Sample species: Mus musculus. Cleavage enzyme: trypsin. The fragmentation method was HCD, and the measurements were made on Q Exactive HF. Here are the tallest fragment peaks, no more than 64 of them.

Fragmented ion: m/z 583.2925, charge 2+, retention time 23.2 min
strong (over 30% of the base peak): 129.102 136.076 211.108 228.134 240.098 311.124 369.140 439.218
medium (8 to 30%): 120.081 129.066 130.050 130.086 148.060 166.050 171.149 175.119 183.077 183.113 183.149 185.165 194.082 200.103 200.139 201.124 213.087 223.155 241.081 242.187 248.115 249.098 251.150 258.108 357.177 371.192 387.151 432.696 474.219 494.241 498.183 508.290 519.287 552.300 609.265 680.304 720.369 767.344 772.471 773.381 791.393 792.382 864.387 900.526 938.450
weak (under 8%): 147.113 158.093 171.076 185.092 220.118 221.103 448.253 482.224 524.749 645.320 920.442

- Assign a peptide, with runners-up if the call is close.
  VQEQELKYE
Reliability: 99%

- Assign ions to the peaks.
  130.050 is y1-18; 136.076 is immonium Y; 148.060 is y1; 200.139 is a2; 211.108 is b2-17; 228.134 is b2; 311.124 is y2; 357.177 is b3; 369.140 is int. EQE-18; 371.192 is int. QEL; 387.151 is int. EQE; 439.218 is y3; 524.749 is y8-18^2; 552.300 is y4; 791.393 is y6-18; 792.382 is y6-17; 920.442 is y7-18; 938.450 is y7

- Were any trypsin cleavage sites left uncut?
  1: after K7.

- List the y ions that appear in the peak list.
  y1, y2, y3, y4 and y7.